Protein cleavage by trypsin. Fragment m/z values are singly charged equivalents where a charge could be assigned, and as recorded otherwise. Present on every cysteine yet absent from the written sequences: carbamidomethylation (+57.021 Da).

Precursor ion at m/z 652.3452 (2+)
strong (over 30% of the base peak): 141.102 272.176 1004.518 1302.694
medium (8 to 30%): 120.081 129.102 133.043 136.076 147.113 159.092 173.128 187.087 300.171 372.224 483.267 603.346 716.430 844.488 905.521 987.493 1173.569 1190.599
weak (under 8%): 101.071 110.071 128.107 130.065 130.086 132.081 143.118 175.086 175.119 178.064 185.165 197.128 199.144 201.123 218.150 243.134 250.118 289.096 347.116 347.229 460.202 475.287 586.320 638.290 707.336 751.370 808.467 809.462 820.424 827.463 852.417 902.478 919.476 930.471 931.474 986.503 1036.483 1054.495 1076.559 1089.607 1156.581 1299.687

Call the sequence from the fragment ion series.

Neutral precursor mass: 1302.676 Da, from m/z 652.3452 at charge 2+.

The y series is read from the C-terminus and starts from water plus a proton (19.018):
y1 147.113: +128.095 = K
y3 347.229: +200.116 = a gap that could be L/I + S, or T + V
y4 475.287: +128.058 = Q
y5 603.346: +128.059 = Q
y6 716.430: +113.084 = L/I
y7 844.488: +128.058 = Q
y8 1004.518: +160.030 = C(+57.02)
y9 1190.599: +186.081 = W
MH+ - last y ion: 113.08 = L/I

In the b series, reading runs from the N-terminus and begins at a proton (1.007):
b2 300.171: +299.164 = a gap that could be L/I + W
b3 460.202: +160.031 = C(+57.02)

Combined: LWCQLQQ(200.116 Da)K. These steps give only the mass of each gap. L = Leu or Ile.

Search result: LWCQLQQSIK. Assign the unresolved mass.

The gap of 200.116 is SI, calculated 200.116.
The whole peptide comes to 1302.675 Da, against 1302.676 measured.

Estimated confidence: 0.99
Annotated peaks:
101.071	Q immonium
129.102	y1-18
130.086	y1-17
133.043	C(cam) immonium
147.113	y1
159.092	W immonium
173.128	int SI-28
201.123	int SI
272.176	a2
289.096	int CQ
300.171	b2
347.116	int WC
347.229	y3
460.202	b3
475.287	y4
586.320	y5-17
603.346	y5
716.430	y6
827.463	y7-17
844.488	y7
986.503	y8-18
987.493	y8-17
1004.518	y8
1173.569	y9-17
1190.599	y9